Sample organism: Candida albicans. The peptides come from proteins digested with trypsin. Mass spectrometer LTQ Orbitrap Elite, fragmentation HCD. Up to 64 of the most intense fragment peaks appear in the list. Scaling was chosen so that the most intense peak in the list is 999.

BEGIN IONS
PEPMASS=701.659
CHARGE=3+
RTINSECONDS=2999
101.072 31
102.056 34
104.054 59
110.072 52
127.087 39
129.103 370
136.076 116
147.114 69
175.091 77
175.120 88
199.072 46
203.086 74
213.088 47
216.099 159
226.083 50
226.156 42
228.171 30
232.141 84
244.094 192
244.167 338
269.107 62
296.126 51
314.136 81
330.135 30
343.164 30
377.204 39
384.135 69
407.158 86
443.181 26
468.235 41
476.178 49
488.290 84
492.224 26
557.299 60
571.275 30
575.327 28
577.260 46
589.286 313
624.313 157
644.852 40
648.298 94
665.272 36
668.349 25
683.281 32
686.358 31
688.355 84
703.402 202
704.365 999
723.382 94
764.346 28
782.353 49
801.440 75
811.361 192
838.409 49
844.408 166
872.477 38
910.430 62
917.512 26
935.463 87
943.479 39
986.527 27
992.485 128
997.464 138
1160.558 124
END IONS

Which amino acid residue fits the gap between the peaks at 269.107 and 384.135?
Spacing 115.028 -> aspartate (D), residue mass 115.027.

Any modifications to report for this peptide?
None.

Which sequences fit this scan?
1. MHDPTTVNSQGPDVGTQYR - 99%

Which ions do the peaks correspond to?
101.072 is Q immonium | 104.054 is M immonium | 110.072 is H immonium | 136.076 is Y immonium | 175.120 is y1 | 269.107 is b2 | 384.135 is b3 | 468.235 is y8++ | 492.224 is b9++ | 624.313 is y5 | 665.272 is b6-H2O | 683.281 is b6 | 723.382 is y6 | 764.346 is b7-H2O | 782.353 is b7 | 838.409 is y7 | 935.463 is y8 | 992.485 is y9

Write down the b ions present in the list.
b2, b3, b6, b7 and b9.